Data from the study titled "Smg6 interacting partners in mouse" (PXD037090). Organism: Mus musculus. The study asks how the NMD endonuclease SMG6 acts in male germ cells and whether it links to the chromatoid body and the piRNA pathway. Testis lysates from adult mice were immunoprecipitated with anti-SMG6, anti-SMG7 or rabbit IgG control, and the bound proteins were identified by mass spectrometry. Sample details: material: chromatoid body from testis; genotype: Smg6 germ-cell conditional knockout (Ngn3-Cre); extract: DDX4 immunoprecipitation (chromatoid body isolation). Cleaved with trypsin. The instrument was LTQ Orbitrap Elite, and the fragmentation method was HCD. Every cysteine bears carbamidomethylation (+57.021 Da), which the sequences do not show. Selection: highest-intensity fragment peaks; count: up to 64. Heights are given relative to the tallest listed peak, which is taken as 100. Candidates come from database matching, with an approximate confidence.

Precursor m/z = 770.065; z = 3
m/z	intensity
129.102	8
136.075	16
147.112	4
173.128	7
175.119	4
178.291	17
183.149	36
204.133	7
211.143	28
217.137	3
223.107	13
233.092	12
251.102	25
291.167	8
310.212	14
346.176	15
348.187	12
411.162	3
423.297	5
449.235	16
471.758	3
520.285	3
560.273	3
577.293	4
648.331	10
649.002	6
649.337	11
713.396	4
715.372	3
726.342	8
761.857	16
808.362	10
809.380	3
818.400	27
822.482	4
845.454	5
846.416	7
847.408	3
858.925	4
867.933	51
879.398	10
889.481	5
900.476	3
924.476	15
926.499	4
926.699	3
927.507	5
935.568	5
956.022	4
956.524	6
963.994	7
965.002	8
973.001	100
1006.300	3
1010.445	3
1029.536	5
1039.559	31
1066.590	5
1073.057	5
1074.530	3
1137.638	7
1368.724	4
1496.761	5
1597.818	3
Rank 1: YSIPIVLAGRDLMACAQTGSGK [0.99]
Mods: only the fixed ones
Chemical formula: C99H166N28O31S2
Theoretical neutral mass: 2307.1715 Da
Backbone bonds with an ion: 18 of 21
Species: Mus musculus
Observed mass: 2307.173 Da
Annotation: 129.102: y1-H2O, 136.075: imm Y, 147.112: y1, 183.149: IP-CO internal, 204.133: y2, 211.143: IP internal, 223.107: a2, 233.092: b2-H2O, 251.102: b2, 291.167: y3, 310.212: PIV internal, 346.176: b3-H2O, 348.187: y4, 423.297: IPIV internal, 449.235: y5, 577.293: y6, 648.331: y7, 649.002: y19 3+, 649.337: y19 3+ M+1, 726.342: y14 2+, 761.857: y15 2+, 808.362: y8, 818.400: y16 2+, 858.925: y17-H2O 2+, 867.933: y17 2+, 879.398: y9, 924.476: y18 2+, 963.994: y19-H2O 2+, 973.001: y19 2+, 1010.445: y10, 1029.536: y20 2+, 1073.057: y21 2+